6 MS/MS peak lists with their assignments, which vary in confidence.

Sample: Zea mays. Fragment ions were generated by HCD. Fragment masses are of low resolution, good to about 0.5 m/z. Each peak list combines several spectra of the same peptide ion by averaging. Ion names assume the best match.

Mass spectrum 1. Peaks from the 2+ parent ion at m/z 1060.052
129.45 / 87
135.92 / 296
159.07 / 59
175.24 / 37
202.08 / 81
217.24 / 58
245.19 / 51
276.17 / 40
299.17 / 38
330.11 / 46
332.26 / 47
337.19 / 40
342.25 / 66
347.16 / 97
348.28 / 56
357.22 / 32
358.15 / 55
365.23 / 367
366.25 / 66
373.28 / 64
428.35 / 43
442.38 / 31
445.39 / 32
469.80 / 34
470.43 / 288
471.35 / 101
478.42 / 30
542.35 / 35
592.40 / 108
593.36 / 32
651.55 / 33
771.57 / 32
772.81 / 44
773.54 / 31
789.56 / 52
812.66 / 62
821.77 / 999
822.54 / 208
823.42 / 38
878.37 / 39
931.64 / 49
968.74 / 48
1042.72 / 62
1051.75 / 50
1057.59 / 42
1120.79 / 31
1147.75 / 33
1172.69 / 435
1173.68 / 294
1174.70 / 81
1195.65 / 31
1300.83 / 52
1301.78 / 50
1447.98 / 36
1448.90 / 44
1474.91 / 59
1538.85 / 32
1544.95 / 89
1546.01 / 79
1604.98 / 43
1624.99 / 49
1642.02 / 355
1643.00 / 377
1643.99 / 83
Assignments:
821.77 y16^2+
1172.69 y12
1643.00 y16 M+1
365.23 b3
1642.02 y16
1173.68 y12 M+1
592.40 y6
347.16 b3-18
1544.95 y15
202.08 b2
1546.01 y15 M+1
366.25 b3 M+1
1300.83 y13
1301.78 y13 M+1
1624.99 y16-17
931.64 y9
1057.59 y11-18
337.19 a3
175.24 y1
1447.98 y14
593.36 y6 M+1
478.42 b4
Putative IDs:
1. NSYIPPFKPGSPIEGFGVGR | 99%
Elemental formula: C99H147N25O27

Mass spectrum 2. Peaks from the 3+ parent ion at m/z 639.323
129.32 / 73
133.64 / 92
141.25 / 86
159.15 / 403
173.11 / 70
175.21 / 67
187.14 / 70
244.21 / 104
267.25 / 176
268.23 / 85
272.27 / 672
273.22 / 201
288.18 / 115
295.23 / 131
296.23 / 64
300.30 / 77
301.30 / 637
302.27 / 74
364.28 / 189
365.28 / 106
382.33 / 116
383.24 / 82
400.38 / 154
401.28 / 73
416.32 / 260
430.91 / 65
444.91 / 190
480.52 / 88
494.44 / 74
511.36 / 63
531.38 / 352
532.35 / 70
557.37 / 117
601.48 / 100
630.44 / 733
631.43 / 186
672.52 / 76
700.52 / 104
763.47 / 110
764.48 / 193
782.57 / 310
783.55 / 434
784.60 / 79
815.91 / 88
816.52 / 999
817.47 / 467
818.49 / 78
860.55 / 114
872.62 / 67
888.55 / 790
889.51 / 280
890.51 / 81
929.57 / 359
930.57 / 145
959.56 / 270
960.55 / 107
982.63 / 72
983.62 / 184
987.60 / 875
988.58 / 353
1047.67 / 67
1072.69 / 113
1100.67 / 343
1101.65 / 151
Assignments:
816.52 y7
987.60 b9
888.55 b8
630.44 y6
301.30 y3
159.15 immonium W
929.57 y8
988.58 b9 M+1
531.38 y5
1100.67 b10
889.51 b8 M+1
416.32 y4
444.91 b8^2+
631.43 y6 M+1
1101.65 b10 M+1
930.57 y8 M+1
557.37 b5
288.18 b3
244.21 y2
601.48 y16^3+
494.44 b9^2+
401.28 b4
129.32 y1-18
173.11 b2
532.35 y5 M+1
872.62 y15^2+
Putative IDs:
1. N[Deamidated]GDLRPYAVLWVDDGPK | 99%
Elemental formula: C87H130N22O27

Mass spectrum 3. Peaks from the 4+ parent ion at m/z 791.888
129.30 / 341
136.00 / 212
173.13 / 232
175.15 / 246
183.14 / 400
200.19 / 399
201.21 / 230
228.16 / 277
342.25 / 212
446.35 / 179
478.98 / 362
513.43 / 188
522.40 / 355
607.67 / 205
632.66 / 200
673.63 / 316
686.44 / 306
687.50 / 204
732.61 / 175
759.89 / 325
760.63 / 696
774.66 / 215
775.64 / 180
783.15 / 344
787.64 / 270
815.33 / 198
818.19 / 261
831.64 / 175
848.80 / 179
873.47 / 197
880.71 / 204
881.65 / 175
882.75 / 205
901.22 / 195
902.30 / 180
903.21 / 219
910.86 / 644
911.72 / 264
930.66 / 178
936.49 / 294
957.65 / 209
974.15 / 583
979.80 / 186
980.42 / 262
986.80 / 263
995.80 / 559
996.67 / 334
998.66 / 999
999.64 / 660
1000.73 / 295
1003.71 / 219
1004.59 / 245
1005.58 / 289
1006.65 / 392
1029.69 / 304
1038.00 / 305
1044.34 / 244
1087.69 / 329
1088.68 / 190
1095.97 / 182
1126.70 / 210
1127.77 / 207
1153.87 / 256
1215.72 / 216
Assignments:
998.66 y9
760.63 y14^2+
999.64 y9 M+1
910.86 y17^2+
995.80 y19^2+
200.19 a2
673.63 y6
936.49 y26^3+
228.16 b2
787.64 p-18^4+
818.19 y15^2+
1153.87 y22^2+
175.15 y1
136.00 immonium Y
342.25 b3-17
882.75 y16^2+
1095.97 y21^2+
446.35 y4
Putative IDs:
1. QVMVYTHDSIGLGEDGPTHQ[Deamidated]PVEQVASLR | 75%
2. QVMVYTHDSIGLGEDGPTHQPVEQ[Deamidated]VASLR | 20%
The fragments leave the site open.

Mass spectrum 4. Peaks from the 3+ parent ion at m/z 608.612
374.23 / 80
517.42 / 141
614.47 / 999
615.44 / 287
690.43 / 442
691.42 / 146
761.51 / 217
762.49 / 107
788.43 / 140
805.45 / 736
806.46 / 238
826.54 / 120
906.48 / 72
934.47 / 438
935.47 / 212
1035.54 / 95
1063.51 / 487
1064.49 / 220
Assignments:
614.47 y5
805.45 b6
1063.51 b8
690.43 b5
934.47 b7
615.44 y5 M+1
806.46 b6 M+1
1064.49 b8 M+1
761.51 y6
935.47 b7 M+1
691.42 b5 M+1
517.42 y4
788.43 b6-17
762.49 y6 M+1
1035.54 a8
906.48 a7
Putative IDs:
1. REEFQDEEM[Oxidation]PDVRK | 90%
Elemental formula: C75H118N22O29S

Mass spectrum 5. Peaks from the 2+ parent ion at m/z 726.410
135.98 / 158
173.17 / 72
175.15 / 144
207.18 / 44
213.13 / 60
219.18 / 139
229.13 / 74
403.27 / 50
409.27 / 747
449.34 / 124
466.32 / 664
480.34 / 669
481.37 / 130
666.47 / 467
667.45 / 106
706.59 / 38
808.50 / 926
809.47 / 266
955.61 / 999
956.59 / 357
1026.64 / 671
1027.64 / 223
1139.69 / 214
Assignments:
955.61 y9
808.50 y8
409.27 b4-17
1026.64 y10
480.34 b5-17
466.32 y4
666.47 y6
956.59 y9 M+1
809.47 y8 M+1
1027.64 y10 M+1
1139.69 y11
175.15 y1
481.37 b5-17 M+1
449.34 y4-17
667.45 y6 M+1
Putative IDs:
1. QALLAFAASLPHGR | 99%
Elemental formula: C66H106N20O17

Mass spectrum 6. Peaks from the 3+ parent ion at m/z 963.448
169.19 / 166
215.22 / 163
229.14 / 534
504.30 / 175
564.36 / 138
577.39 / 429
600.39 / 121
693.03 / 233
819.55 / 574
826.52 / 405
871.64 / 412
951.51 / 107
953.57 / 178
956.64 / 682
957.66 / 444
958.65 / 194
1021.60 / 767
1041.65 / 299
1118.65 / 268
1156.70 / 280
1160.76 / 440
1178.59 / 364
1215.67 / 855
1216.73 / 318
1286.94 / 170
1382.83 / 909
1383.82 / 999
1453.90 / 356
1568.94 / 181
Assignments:
1382.83 y12
956.64 y8
819.55 y7
229.14 b2
957.66 y8 M+1
577.39 y5
826.52 y15-18^2+
1453.90 y13
1156.70 y10
1568.94 y14
Putative IDs:
1. NNNNLDNGEYATDAPESLHIESTTLR | 90%
Elemental formula: C119H186N36O48